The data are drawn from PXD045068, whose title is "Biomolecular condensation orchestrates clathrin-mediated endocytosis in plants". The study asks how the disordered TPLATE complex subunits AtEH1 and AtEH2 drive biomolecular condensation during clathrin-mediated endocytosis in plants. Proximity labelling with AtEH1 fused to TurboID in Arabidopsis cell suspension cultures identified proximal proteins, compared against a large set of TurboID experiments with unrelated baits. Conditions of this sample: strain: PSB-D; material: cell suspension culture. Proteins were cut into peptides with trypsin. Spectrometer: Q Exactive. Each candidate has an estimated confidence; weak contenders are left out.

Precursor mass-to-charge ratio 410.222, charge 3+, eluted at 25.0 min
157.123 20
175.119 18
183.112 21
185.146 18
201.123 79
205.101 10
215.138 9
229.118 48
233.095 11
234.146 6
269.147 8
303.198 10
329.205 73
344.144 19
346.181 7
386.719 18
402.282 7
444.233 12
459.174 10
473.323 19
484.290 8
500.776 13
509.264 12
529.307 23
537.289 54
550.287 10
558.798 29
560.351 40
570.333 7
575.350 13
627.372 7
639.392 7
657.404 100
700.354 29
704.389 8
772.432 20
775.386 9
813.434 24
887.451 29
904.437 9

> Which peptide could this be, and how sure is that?
LDLDDPSAVRK (near certain, 99%)

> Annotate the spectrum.
a2 201.123; b2 229.118; y6++ 329.205; internal DLD 344.144; y7++ 386.719; y3 402.282; y8++ 444.233; internal DLDD 459.174; y4 473.323; y9++ 500.776; y5 560.351; y6-H2O 639.392; y6 657.404; y7 772.432; y8 887.451

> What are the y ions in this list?
y3, y4, y5, y6, y7, y8 and y9.